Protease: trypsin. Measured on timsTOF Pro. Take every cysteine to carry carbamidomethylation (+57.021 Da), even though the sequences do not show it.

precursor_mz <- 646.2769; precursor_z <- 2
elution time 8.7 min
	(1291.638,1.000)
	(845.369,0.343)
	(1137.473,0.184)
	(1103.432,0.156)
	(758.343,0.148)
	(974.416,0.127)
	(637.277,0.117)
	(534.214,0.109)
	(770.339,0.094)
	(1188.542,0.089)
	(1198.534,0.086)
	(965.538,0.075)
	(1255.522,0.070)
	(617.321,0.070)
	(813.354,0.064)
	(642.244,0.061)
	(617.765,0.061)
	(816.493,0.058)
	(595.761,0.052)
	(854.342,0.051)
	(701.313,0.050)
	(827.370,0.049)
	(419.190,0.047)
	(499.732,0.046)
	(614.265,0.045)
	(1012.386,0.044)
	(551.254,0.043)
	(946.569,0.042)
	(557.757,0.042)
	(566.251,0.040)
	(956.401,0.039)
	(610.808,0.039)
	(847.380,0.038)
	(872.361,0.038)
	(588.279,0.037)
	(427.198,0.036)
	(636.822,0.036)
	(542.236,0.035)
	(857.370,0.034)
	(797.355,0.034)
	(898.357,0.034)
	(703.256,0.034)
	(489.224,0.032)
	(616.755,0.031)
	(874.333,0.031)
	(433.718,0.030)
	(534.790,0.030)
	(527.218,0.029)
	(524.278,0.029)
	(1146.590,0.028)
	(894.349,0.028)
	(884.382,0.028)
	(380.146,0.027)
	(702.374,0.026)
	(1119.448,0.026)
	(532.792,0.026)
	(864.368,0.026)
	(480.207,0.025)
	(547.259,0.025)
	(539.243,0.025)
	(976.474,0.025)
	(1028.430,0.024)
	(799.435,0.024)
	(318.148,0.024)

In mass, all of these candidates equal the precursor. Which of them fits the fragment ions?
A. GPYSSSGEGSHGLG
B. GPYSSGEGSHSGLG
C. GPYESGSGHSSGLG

GPYESGSGHSSGLG, option C. How many b and y ions does each candidate match? 5 for A, 5 for B and 10 for C.

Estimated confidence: very high, 99%
Peaks accounted for: b3 (318.15), internal-YES (380.15), b5 (534.21), y6-H2O (539.24), y13^2+ (617.77), p-H2O^2+ (637.28), y8 (701.31), y9 (758.34), y10-H2O (827.37), y10 (845.37), b9-H2O (854.34), b9 (872.36), y11-H2O (956.40), y11 (974.42), b12 (1103.43), y12-H2O (1119.45), y12 (1137.47), b13-H2O (1198.53)